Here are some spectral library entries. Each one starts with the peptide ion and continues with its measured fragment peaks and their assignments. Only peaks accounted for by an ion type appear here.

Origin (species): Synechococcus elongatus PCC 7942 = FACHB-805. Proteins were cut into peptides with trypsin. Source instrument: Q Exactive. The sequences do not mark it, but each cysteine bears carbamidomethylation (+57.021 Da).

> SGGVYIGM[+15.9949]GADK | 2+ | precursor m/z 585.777
101.071 6 int(GA-CO)
117.066 13 a(2)
129.066 4 int(GA)
129.102 72 y(1)-H2O
130.086 9 y(1)-NH3
136.076 60 immonium Y
145.061 39 b(2)
147.113 14 y(1)
157.097 7 int(GV)
184.071 4 b(3)-H2O
202.082 100 b(3)
205.064 7 int(GM[+15.9949])
214.118 6 int(GGV)
262.085 5 int(GM[+15.9949]G)
262.139 17 y(2)
273.155 55 a(4)
283.140 6 b(4)-H2O
301.150 27 b(4)
333.122 3 int(GM[+15.9949]GA)
333.176 5 y(3)
334.176 5 int(YIG)
390.199 18 y(4)
436.218 8 a(5)
446.203 6 b(5)-H2O
464.213 5 b(5)
473.235 6 y(5)-CH4SO
530.256 53 y(6)-CH4SO
537.232 5 y(5)
594.255 49 y(6)
643.340 21 y(7)-CH4SO
707.339 22 y(7)
806.403 39 y(8)-CH4SO
870.402 25 y(8)
ID confidence: 99%